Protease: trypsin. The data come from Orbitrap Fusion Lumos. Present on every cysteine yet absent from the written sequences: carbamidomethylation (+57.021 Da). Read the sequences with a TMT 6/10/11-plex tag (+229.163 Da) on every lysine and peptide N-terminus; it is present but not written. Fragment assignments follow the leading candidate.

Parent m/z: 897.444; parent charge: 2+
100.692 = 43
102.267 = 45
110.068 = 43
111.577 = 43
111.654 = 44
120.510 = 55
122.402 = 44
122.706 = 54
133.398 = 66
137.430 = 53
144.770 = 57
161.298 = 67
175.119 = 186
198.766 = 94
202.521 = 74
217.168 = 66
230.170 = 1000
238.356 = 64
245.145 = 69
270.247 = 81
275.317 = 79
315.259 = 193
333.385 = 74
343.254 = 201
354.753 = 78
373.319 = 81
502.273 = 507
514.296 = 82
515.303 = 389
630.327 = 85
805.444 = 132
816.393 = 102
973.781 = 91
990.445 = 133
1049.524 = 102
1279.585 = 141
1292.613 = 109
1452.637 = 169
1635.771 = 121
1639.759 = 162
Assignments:
175.12,y1
502.27,y4
816.39,y8
1279.59,y11
343.25,b1
515.30,b3
1049.52,b7
1292.61,b10
315.26,a1
230.17,intact tag
Leading candidate: IGDLCW[+3.9949]AAGDQQAR (weak)
Observed mass: 1792.873 Da